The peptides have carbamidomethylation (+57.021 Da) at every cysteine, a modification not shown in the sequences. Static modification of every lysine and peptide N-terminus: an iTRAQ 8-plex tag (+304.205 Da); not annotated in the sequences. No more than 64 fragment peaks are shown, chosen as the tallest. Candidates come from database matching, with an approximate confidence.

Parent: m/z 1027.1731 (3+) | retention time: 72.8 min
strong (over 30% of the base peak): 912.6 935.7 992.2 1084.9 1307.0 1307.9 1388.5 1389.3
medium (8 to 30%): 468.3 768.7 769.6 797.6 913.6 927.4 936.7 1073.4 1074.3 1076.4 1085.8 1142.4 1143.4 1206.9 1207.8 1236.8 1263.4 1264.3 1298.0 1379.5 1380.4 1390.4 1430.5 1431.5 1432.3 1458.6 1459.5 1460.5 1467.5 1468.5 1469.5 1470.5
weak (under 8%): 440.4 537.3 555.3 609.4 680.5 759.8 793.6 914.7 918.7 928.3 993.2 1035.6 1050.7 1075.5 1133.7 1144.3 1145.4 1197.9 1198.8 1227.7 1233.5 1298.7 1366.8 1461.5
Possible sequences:
#1 YSLEDVSETSEQSNRDAALAFLSSR (confidence 0.99)
Modifications: only the fixed ones
Calculated monoisotopic mass: 3078.5049 Da
Matched intensity: 40%
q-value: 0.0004
From protein: U5 small nuclear ribonucleoprotein TSSC4 (Tssc4, Q5XIB1)
Precursor neutral mass: 3078.497 Da
Order not shown by the fragments: L3-E4, V6-E8, T9-E11, Q12-R15, F21-R25
Fragment ions: a1 = 440.4, b1 = 468.3, b2-H2O = 537.3, b2 = 555.3, y5 = 609.4, y6 = 680.5, y14++ = 768.7, y7 = 793.6, b4 = 797.6, b5 = 912.6, b5 13C = 913.6, y17++ = 927.4, y9 = 935.7, y9 13C = 936.7, y10 = 1050.7, b16++ = 1073.4, y20++ = 1084.9, y21++ = 1142.4, y22-H2O++ = 1197.9, y11 or y22++ = 1206.9, b8 = 1227.7, y23++ = 1263.4, y24++ = 1307.0

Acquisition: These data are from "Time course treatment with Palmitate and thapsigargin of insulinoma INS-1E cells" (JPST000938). Material from Rattus rattus was analysed. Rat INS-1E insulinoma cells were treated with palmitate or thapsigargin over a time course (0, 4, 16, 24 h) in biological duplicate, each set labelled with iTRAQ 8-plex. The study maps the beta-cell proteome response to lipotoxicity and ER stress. Enzyme: trypsin. Spectra were recorded on LTQ Orbitrap Velos using CID fragmentation. The fragment scans are low resolution (about ±0.5 m/z).